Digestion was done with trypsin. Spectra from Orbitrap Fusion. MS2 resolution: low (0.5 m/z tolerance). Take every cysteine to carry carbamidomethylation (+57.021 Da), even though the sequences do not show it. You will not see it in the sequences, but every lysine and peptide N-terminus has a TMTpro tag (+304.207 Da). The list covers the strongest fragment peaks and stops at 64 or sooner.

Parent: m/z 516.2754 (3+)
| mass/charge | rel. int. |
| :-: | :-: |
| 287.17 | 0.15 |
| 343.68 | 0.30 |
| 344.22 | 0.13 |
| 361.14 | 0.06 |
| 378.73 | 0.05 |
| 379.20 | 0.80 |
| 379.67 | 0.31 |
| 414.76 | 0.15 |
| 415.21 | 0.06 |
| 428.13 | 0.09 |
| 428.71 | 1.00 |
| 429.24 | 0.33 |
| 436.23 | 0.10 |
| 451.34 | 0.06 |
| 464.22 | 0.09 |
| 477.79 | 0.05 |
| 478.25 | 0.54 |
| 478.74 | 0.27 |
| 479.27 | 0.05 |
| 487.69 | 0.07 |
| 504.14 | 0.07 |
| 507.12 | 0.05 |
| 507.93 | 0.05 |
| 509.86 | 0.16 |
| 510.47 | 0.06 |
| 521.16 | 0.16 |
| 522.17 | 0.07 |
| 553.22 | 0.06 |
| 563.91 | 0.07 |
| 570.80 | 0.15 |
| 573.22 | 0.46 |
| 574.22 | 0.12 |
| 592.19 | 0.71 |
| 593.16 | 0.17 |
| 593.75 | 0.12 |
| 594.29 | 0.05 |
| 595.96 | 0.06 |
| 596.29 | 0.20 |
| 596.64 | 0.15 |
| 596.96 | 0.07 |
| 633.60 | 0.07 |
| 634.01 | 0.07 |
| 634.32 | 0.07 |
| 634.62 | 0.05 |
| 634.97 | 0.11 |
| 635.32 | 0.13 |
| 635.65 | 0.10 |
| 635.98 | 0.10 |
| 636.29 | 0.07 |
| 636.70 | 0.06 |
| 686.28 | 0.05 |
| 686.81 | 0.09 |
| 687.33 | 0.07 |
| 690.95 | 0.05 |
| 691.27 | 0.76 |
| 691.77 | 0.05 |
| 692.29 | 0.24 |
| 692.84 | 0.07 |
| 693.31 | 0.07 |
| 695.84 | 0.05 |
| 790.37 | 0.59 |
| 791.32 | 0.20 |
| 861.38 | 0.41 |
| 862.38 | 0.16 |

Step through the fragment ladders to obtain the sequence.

The precursor at m/z 516.2754 with charge 3+ has a neutral mass of 1545.804 Da.

y ions in order from the C-terminus, measured from water plus a proton (19.018):
y ion 361.14: +342.12 = a gap, perhaps R + W
y ion 521.16: +160.02 = C(+57.02)
y ion 592.19: +71.03 = A
y ion 691.27: +99.08 = V
y ion 790.37: +99.10 = V
y ion 861.38: +71.01 = A
Step from the final y ion to the whole peptide (MH+): 685.43 = a gap, not read here

The b ladder begins at 1.007 (a proton) and is read from the N-terminus:
b1 436.23: +435.22 = M with the terminal +304.21
b2 573.22: +136.99 = H
b3 686.28: +113.06 = L/I

Sequence with mass gaps: MHLAVVAC[gap 342.12]. L stands for leucine or isoleucine, which have the same mass.

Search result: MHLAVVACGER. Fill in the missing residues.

342.12 Da is GER, whose residues add up to 342.165.
The whole peptide comes to 1545.808 Da, against 1545.804 measured.

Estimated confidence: confident
Matched peaks:
  361.14 y3 +GER
  521.16 y4 +C
  592.19 y5 +A
  691.27 y6 +V
  790.37 y7 +V
  861.38 y8 +A
  487.69 y9(2+) +L
  436.23 b1 +M
  573.22 b2 +H
  686.28 b3 +L
  343.68 b3(2+)
  379.20 b4(2+) +A
  428.71 b5(2+) +V
  478.25 b6(2+) +V
  593.75 b8(2+) +AC
  686.81 b10(2+) +GE
  504.14 y4-17
  287.17 b2(2+) or y2-17
  522.17 y4 13C
  574.22 b2 13C
  593.16 y5 13C
  791.32 y7 13C
  862.38 y8 13C